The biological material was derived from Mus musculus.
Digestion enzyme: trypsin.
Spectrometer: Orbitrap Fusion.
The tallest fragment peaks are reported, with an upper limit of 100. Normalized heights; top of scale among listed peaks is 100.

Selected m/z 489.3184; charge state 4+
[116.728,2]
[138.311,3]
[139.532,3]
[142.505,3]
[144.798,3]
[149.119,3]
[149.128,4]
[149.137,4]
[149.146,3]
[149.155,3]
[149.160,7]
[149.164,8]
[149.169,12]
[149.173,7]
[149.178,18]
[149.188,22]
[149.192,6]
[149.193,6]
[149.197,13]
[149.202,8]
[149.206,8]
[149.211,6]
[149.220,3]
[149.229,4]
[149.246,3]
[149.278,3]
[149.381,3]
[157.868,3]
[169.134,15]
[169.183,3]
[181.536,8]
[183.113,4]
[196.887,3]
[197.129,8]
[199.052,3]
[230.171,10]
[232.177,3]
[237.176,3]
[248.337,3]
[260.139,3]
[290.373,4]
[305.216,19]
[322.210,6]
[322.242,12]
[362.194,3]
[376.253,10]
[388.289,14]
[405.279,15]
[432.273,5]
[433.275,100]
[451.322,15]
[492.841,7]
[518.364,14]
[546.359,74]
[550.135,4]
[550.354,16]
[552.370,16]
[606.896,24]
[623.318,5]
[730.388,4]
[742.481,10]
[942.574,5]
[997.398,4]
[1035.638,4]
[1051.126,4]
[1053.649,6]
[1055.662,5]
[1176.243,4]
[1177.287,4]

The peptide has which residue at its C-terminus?
K = lysine.

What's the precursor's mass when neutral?
Evaluating 4 × (m/z − 1.00728) gives 1953.244 Da.

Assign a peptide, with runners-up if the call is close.
[TMTpro]-QLPVLDK[TMTpro]TK[TMTpro] (confidence 0.99)

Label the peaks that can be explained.
451.322 → y1 +K[TMTpro]
552.370 → y2 +T
492.841 → y3^2+ +K[TMTpro]
550.354 → y4^2+ +D
606.896 → y5^2+ +L
433.275 → b1 +[TMTpro]-Q
546.359 → b2 +L
742.481 → b4 +PV
405.279 → a1
518.364 → a2
169.134 → int(PV-CO)
197.129 → int(PV)
305.216 → tag ion

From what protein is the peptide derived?
Microtubule-associated protein 1 light chain 3 alpha (Map1lc3a, Q91VR7), residues 43 to 51 (shared; other genes: 1).

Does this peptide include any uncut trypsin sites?
1 left uncut: after K7.

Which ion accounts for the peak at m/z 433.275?
At m/z 433.275 the ion is b1, which denotes the first residue (Q), charge 1+.